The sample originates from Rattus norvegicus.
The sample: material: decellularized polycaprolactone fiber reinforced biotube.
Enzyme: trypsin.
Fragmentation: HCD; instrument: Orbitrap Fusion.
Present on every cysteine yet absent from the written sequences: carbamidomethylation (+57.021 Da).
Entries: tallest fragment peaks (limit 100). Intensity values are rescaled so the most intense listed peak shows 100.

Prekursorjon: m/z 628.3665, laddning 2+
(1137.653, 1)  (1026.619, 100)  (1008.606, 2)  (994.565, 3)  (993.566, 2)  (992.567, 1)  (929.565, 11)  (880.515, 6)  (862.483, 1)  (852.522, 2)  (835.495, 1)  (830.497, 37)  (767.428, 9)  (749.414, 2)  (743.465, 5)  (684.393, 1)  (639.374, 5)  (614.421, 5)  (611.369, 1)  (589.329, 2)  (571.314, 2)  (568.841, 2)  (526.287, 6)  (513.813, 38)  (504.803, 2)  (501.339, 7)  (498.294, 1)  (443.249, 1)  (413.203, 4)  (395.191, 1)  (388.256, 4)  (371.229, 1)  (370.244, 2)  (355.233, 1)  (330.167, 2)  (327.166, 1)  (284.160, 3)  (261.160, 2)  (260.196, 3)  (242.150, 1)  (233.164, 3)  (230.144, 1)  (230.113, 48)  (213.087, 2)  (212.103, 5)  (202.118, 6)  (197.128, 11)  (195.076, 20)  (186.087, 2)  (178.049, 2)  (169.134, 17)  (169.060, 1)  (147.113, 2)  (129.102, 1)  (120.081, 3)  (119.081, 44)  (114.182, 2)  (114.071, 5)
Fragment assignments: 129.102 y(1)-H2O | 147.113 y(1) | 169.134 int PV-CO | 197.128 int PV | 202.118 a(2) | 212.103 b(2)-H2O | 213.087 b(2)-NH3 | 230.113 b(2) | 242.150 int LQ | 260.196 y(2) | 284.160 int PVS | 327.166 b(3) | 330.167 int SEI | 355.233 int ILQ | 370.244 y(3)-H2O | 371.229 y(3)-NH3 | 388.256 y(3) | 413.203 int PVSE | 443.249 int SEIL | 501.339 y(4) | 504.803 y(9)-H2O^2+ | 513.813 y(9)^2+ | 526.287 int PVSEI | 568.841 y(10)-H2O^2+ | 614.421 y(5) | 639.374 int PVSEIL | 743.465 y(6) | 830.497 y(7) | 929.565 y(8) | 1008.606 y(9)-H2O | 1026.619 y(9) | 1137.653 y(10)-NH3
Sequence: TQPVSEILQLK
P(correct): 0.99
Modifications: none
Elemental formula: C56H98N14O18
Monoisotopic mass: 1254.7184 Da
Mass error: +0.1 ppm
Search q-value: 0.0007
Observed mass: 1254.718 Da
Order not shown by the fragments: T1-Q2